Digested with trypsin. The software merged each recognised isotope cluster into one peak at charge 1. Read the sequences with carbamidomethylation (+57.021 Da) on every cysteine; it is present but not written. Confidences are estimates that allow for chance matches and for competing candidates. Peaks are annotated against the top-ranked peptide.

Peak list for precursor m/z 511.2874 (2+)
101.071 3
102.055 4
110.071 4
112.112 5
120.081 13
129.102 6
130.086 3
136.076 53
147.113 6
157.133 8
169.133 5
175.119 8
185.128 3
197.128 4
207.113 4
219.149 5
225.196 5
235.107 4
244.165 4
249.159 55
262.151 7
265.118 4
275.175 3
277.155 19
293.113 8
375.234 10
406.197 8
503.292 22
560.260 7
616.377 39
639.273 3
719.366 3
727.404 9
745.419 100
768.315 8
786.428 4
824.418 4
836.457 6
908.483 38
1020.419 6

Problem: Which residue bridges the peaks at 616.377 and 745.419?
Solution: The peaks are 129.042 apart, matching glutamate (E) with residue mass 129.043.

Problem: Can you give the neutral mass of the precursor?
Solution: Evaluating 2 × (m/z − 1.00728) gives 1020.560 Da.

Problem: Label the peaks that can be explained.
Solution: immonium Q (101.071), immonium E (102.055), immonium Y (136.076), y1 (175.119), a2 (249.159), y2 (262.151), internal YE-CO (265.118), b2 (277.155), internal YE (293.113), y3 (375.234), b3 (406.197), y4 (503.292), y5 (616.377), y6-H2O (727.404), y6 (745.419), y7 (908.483)

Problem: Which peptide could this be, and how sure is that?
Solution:
* LYELQLSR (secure)

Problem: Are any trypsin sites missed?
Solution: There are none.

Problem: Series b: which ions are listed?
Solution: b2 and b3.

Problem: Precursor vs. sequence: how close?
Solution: Theory gives m/z 511.2875; the error is then -0.1 ppm.

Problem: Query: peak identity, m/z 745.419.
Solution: mz=745.419; ion=y6; description=the last 6 residues (ELQLSR), charge 1+